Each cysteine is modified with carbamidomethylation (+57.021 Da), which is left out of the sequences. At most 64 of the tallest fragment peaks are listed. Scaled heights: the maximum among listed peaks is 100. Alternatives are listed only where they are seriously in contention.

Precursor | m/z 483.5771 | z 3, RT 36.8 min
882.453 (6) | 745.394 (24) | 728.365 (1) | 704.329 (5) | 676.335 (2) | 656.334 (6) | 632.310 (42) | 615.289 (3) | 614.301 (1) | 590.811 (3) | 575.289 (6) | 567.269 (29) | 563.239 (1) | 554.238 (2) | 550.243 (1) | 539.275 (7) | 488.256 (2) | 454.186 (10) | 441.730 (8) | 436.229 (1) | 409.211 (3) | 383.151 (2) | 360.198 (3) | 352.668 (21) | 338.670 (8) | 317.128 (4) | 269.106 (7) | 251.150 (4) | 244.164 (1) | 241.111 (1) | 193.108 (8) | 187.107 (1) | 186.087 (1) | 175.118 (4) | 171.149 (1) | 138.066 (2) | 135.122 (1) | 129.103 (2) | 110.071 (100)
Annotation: {"110.071": "Imm-H", "175.118": "y1", "186.087": "NA internal", "241.111": "a2", "251.150": "LH internal", "269.106": "b2", "317.128": "MNA internal", "352.668": "b6++", "360.198": "y3", "383.151": "b3", "409.211": "b7++", "436.229": "NALH internal", "441.730": "y8++", "454.186": "b4", "488.256": "y4", "539.275": "a5", "550.243": "b5-NH3", "567.269": "b5", "575.289": "y5", "590.811": "y11++", "614.301": "y6-H2O", "615.289": "y6-NH3", "632.310": "y6", "656.334": "y12++", "676.335": "a6", "704.329": "b6", "728.365": "y7-NH3", "745.394": "y7", "882.453": "y8"}
Possible peptides: {"HMNALHLGSQANR": "99%"}
Modified residues: none
Elemental formula: C59H97N23O18S
Monoisotopic mass: 1447.7103 Da
Intensity explained: 92%
Protein's organism: Homo sapiens
Order taken from the database: A11-N12

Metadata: The material is from Homo sapiens. Conditions of this sample: strain: HCA2-hTert; material: primary fibroblasts; genotype: ATG7 knockout; treatment: heavy SILAC labeling (13C6 Arg, 13C6 Lys); time: 6 days of labeling; medium: SILAC MEM with 15% dialyzed FBS; setting: confluent quiescent culture. Precursor fragmentation: HCD.